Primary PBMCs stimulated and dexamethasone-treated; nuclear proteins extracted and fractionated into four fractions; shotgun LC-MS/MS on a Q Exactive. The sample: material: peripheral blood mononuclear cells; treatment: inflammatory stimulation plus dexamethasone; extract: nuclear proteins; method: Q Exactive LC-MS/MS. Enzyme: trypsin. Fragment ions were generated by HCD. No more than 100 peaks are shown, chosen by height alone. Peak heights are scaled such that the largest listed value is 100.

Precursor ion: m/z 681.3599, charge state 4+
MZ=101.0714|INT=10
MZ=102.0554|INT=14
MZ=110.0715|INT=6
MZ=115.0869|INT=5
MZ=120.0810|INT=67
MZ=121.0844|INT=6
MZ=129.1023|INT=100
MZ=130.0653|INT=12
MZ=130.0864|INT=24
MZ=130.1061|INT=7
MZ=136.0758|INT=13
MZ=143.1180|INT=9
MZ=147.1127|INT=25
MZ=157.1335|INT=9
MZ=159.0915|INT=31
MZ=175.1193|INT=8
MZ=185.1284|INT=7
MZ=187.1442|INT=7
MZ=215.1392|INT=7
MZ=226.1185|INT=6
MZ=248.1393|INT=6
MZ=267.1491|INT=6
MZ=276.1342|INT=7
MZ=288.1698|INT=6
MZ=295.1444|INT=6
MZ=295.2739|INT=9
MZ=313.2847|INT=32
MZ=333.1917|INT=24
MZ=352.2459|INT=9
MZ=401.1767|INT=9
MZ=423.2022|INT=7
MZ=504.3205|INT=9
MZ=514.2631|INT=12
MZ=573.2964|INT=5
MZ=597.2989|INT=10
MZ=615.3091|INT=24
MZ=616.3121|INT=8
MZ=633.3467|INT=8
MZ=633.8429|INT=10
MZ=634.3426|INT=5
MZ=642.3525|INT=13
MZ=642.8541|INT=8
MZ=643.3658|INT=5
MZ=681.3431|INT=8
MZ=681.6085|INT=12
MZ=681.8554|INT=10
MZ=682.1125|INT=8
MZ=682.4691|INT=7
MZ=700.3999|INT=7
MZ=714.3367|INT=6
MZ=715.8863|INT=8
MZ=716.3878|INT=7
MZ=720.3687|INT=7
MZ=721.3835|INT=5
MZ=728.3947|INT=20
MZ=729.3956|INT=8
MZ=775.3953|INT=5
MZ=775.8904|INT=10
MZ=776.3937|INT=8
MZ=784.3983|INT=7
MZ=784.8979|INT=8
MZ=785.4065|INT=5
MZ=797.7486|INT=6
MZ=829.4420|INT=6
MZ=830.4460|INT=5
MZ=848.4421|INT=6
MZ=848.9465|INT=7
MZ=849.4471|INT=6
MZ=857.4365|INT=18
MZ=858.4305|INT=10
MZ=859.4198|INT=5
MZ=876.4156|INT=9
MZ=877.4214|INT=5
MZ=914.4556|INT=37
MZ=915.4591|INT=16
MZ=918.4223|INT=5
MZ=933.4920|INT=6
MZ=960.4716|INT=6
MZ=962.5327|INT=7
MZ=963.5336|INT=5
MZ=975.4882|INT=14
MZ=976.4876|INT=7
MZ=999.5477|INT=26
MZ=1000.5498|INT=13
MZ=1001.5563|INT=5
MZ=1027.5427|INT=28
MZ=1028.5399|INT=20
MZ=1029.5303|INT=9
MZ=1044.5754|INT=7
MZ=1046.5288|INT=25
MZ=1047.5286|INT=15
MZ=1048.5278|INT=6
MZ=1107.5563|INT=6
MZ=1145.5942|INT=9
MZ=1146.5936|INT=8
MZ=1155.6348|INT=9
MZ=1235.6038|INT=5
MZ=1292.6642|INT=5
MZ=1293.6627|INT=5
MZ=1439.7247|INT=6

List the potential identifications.
RDELTLEGIKQFFVAVEREEWK
Confidence in the match: 99%
Alternative assignments: none in contention

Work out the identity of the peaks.
immonium Q	101.0714
immonium E	102.0554
immonium F	120.0810
immonium F isotope	121.0844
y1-18	129.1023
y1-17	130.0864
y1-18 isotope	130.1061
y1	147.1127
immonium W	159.0915
int LT-28	187.1442
int LT	215.1392
int QF-28	248.1393
int FF-28	267.1491
int QF	276.1342
int FF	295.1444
y2	333.1917
b3	401.1767
int QFF	423.2022
b4	514.2631
y9^2+	573.2964
b5-18	597.2989
b5	615.3091
b5 isotope	616.3121
b11-18^2+	633.3467
b11-17^2+	633.8429
b11-17^2+ isotope	634.3426
b11^2+	642.3525
b11^2+ isotope	642.8541
a6	700.3999
b12^2+	715.8863
b12^2+ isotope	716.3878
y11^2+	720.3687
b6	728.3947
b6 isotope	729.3956
y12-18^2+	775.3953
y12-17^2+	775.8904
y12-17^2+ isotope	776.3937
y12^2+	784.3983
y12^2+ isotope	784.8979
y12^2+ 2nd isotope	785.4065
a7	829.4420
a7 isotope	830.4460
y13^2+	848.4421
y13^2+ isotope	848.9465
y13^2+ 2nd isotope	849.4471
b7	857.4365
y6	876.4156
y6 isotope	877.4214
b8	914.4556
b8 isotope	915.4591
y15^2+	933.4920
y7	975.4882
y7 isotope	976.4876
a9	999.5477
a9 isotope	1000.5498
a9 2nd isotope	1001.5563
b9	1027.5427
b9 isotope	1028.5399
y8	1046.5288
y8 isotope	1047.5286
y8 2nd isotope	1048.5278
y9	1145.5942
y9 isotope	1146.5936
b10	1155.6348
y10	1292.6642
y10 isotope	1293.6627
y11	1439.7247

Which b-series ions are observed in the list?
b3, b4, b5, b6, b7, b8, b9, b10, b11 and b12.

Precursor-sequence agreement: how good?
Calculated m/z 681.3604 implies an error of -0.8 ppm.

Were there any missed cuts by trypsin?
The sequence shows 3: after R1, K10 and R18.